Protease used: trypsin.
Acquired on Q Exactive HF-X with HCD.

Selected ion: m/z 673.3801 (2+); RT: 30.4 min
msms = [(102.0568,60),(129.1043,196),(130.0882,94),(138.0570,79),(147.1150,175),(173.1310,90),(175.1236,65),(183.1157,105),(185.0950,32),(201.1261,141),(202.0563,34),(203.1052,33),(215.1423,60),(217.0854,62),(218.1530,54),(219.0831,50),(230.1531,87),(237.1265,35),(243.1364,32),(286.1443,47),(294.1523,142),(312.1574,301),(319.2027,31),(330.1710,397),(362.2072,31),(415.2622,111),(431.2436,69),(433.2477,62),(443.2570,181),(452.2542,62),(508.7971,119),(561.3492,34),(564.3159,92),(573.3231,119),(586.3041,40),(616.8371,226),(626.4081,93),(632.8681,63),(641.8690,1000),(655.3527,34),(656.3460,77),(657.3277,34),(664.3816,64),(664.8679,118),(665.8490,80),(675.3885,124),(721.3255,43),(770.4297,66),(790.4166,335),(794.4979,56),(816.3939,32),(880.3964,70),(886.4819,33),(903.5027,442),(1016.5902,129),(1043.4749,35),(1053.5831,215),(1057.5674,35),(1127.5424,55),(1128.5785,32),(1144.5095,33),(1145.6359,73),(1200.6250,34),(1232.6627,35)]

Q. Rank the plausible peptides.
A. LSEIIDNKNTAK
Confidence in the match: confident, 99%
Close rivals: none close

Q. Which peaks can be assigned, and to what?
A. 102.0568 = imm E, 129.1043 = y1-H2O, 130.0882 = y1-NH3, 147.1150 = y1, 173.1310 = a2, 183.1157 = b2-H2O, 201.1261 = b2, 215.1423 = int. EI-CO, 217.0854 = int. SE, 218.1530 = y2, 243.1364 = int. EI, 312.1574 = b3-H2O, 319.2027 = y3, 330.1710 = b3, 415.2622 = a4, 433.2477 = y4, 443.2570 = b4, 452.2542 = y8(2+), 508.7971 = y9(2+), 561.3492 = y5, 564.3159 = y10-H2O(2+), 573.3231 = y10(2+), 616.8371 = y11(2+), 664.8679 = prec-NH3(2+), 675.3885 = y6, 790.4166 = y7, 886.4819 = y8-NH3, 903.5027 = y8, 1016.5902 = y9, 1145.6359 = y10, 1232.6627 = y11
Another precursor seems to contribute: RVVISAPASGDM[Oxidation]K, 2+, precursor 673.87. Ions: 294.1523 = y2, 626.4081 = b6, 721.3255 = y7, 794.4979 = b8, 1053.5831 = b11, 1200.6250 = b12